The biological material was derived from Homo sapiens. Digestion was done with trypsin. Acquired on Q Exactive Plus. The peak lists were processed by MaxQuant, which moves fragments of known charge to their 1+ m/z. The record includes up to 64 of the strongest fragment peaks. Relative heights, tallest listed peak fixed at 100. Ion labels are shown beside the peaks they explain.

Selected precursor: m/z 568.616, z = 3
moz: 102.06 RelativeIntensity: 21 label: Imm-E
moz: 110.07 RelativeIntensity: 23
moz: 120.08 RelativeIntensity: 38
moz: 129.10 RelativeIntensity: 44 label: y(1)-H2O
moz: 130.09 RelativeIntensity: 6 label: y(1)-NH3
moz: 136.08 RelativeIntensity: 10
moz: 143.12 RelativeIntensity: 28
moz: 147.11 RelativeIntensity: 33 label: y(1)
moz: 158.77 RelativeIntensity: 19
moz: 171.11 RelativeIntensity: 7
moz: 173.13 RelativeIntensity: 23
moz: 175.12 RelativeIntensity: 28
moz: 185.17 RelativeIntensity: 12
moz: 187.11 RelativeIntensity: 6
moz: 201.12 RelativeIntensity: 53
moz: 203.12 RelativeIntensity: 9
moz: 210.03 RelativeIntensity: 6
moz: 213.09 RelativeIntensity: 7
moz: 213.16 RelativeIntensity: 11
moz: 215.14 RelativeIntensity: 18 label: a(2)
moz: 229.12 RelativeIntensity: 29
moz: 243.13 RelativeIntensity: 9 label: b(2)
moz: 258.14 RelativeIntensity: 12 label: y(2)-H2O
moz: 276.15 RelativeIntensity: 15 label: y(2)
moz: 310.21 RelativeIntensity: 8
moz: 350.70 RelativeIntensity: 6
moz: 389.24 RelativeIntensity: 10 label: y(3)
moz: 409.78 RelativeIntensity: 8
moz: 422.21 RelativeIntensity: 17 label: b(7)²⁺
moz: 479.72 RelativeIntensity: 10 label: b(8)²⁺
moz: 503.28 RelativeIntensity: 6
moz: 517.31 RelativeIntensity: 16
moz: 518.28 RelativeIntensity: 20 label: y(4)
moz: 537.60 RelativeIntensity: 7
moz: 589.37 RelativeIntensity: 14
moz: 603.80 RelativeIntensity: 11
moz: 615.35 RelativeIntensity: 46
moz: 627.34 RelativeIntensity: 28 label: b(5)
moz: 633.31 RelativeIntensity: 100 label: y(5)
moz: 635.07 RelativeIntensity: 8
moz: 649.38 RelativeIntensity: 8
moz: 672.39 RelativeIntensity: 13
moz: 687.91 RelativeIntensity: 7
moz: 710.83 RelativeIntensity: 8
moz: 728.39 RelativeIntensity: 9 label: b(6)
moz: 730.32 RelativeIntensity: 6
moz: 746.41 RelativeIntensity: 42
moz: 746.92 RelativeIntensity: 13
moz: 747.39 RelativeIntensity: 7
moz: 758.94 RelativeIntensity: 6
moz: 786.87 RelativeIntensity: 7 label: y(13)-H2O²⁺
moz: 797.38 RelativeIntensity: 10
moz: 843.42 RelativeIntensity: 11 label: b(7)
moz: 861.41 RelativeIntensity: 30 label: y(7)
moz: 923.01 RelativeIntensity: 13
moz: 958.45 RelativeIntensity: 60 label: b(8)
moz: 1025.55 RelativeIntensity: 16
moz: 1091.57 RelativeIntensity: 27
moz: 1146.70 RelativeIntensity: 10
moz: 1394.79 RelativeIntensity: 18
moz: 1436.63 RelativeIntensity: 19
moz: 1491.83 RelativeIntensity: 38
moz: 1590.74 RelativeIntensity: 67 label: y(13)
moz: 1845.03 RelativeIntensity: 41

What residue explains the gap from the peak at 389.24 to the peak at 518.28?
Delta = 129.04; match: glutamate (E) (residue mass 129.04).

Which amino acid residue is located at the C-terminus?
K, that is, lysine.

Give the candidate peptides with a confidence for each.
IERLDTDDLDEIEK, very high

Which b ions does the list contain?
b2, b5, b6, b7 and b8.

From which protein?
ATP-dependent RNA helicase DDX19A (DDX19A, Q9NUU7), residues 462 to 475; it is shared, with other genes numbering 1.

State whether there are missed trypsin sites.
1 missed, following R3.

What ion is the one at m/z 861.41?
m/z: 861.41 | Ion: y(7) | Description: the last 7 residues (DLDEIEK), charge 1+